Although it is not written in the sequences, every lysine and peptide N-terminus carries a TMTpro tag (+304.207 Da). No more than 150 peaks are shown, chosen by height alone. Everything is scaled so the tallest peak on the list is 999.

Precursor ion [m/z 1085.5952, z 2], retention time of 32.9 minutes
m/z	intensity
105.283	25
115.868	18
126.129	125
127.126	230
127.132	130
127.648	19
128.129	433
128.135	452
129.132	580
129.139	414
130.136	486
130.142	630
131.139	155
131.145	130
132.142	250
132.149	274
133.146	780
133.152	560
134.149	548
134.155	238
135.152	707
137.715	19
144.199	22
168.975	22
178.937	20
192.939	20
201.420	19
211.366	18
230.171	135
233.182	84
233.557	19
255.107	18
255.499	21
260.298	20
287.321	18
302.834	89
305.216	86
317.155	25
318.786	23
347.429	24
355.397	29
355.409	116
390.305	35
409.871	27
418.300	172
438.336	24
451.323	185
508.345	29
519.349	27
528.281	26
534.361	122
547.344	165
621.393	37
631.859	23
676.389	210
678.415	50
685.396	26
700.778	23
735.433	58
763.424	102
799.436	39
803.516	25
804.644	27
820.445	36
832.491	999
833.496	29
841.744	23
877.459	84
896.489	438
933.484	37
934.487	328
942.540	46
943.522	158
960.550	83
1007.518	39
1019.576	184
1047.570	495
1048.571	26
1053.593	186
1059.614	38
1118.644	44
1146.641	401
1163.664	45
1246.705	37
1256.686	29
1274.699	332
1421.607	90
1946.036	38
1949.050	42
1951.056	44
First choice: LEESGGGLVQPGGSM[Oxidation]K (very likely, 90%); else IEESGGGLVQPGGSM[Oxidation]K (long shot, 5%)
Mods: oxidation on M15
Molecular formula: C80[13C]14H158N20[15N]4O31S
Monoisotopic mass: 2169.1597 Da
Precursor mass error: +7.5 ppm
Share of listed intensity explained: 89%
Cleavages seen: 13 of 15
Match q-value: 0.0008
Residues whose order the peaks leave open: S14-M15
Marked peaks (first sequence): 451.323: y1 | 685.396: y3 | 799.436: y5 | 896.489: y6 | 418.300: b1 | 547.344: b2 | 676.389: b3 | 763.424: b4 | 820.445: b5 | 877.459: b6 | 934.487: b7 | 1047.570: b8 | 1146.641: b9 | 1274.699: b10 | 534.361: y2-64 | 621.393: y3-64 | 678.415: y4-64 | 735.433: y5-64 | 832.491: y6-64 | 960.550: y7-64 | 1007.518: y7-17 | 1059.614: y8-64 | 1256.686: b10-18 | 390.305: a1 | 519.349: a2 | 1019.576: a8 | 1118.644: a9 | 1246.705: a10 | 1053.593: p-64^2 | 305.216: whole tag | 126.129: reporter ion | 127.126: reporter ion | 127.132: reporter ion | 128.129: reporter ion | 128.135: reporter ion | 129.132: reporter ion | 129.139: reporter ion | 130.136: reporter ion | 130.142: reporter ion | 131.139: reporter ion | 131.145: reporter ion | 132.142: reporter ion | 132.149: reporter ion | 133.146: reporter ion | 133.152: reporter ion | 134.149: reporter ion | 134.155: reporter ion | 135.152: reporter ion | 833.496: y6-64 M+1 | 1048.571: b8 M+1

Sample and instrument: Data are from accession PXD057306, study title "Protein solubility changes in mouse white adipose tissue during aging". Organism(s): Mus musculus. Recorded for this sample: run type: fraction series; material: white adipose tissue; fraction: basic pH reverse phase fraction 26. Peptides were produced with trypsin as the protease. MS/MS on Q Exactive HF, fragmentation by HCD.